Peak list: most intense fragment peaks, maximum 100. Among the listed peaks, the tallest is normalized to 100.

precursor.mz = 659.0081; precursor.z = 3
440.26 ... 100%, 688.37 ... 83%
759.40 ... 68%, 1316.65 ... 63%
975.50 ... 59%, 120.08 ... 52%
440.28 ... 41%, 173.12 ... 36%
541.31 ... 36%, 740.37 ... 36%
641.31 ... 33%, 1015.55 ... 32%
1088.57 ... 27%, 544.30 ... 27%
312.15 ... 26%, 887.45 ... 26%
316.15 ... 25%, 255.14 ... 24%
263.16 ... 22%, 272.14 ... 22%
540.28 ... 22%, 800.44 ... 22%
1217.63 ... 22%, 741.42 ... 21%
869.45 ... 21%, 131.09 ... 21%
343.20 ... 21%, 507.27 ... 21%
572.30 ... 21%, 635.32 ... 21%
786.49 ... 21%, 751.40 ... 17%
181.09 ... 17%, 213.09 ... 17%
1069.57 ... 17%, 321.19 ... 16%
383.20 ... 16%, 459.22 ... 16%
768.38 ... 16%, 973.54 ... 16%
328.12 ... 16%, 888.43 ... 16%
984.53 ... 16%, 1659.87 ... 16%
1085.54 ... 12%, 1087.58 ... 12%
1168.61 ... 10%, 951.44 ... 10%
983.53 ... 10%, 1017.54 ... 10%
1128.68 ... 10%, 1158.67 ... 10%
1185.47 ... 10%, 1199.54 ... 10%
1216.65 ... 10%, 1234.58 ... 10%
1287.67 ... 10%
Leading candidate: TVDPDVLFLSEAFTPPAR
ID confidence: secure
Modifications: none
Molecular formula: C91H139N21O28
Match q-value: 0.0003
Observed mass: 1974.002 Da
Peak labels:
m/z 440.26: y4
m/z 688.37: y6
m/z 759.40: y7
m/z 975.50: y9
m/z 120.08: imm F
m/z 173.12: a2
m/z 541.31: y5
m/z 740.37: b7
m/z 1088.57: y10
m/z 312.15: int VDP
m/z 887.45: b8
m/z 316.15: b3
m/z 1217.63: y11-H2O
m/z 741.42: y7-H2O
m/z 869.45: b8-H2O
m/z 343.20: y3
m/z 572.30: int PDVLF
m/z 213.09: int DP
m/z 1069.57: b10-H2O
m/z 888.43: y8
m/z 1659.87: y15
m/z 1087.58: b10
m/z 1216.65: b11
m/z 1287.67: b12

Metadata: The protease used was trypsin. The experiment used TripleTOF 5600 as its mass spectrometer.